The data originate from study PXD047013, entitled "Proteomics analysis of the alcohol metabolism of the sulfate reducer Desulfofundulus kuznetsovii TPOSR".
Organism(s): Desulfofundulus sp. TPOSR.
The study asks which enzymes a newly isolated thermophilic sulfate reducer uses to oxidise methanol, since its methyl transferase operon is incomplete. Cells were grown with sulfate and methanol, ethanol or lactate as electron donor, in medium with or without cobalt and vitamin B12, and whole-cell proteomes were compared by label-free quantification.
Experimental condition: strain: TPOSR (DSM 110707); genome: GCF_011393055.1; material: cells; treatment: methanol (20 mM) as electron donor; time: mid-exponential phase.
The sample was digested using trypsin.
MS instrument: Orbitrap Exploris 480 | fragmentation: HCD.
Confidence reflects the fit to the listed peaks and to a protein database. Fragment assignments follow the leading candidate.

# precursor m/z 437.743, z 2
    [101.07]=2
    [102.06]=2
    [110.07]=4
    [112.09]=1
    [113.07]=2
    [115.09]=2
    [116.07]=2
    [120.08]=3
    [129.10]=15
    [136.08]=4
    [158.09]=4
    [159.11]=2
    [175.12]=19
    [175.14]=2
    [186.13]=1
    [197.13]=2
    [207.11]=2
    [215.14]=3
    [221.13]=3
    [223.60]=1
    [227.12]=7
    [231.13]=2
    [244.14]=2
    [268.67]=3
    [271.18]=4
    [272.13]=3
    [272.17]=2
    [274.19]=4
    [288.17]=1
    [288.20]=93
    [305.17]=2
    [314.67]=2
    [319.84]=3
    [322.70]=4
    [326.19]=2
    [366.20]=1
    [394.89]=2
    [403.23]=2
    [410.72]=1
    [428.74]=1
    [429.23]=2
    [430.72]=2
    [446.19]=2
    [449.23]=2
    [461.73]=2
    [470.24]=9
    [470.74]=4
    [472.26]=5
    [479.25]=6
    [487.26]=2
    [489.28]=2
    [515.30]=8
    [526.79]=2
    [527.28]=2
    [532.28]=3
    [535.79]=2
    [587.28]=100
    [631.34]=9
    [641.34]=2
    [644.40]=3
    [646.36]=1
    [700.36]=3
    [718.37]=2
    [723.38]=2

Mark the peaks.
175.12 (y1 +R), 288.20 (y2 +L), 403.23 (y3 +D), 532.28 (y4 +E), 631.34 (y5 +V), 244.14 (b2 +SR), 472.26 (b4 +VE), 587.28 (b5 +D), 700.36 (b6 +L), 158.09 (y1-NH3), 271.18 (y2-NH3), 227.12 (b2-NH3), 326.19 (b3-NH3), 428.74 (precursor-H2O++), 429.23 (precursor-NH3++), 102.06 (imm. E), 112.09 (imm. R-NH3)

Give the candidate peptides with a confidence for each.
* SRVEDLR - confident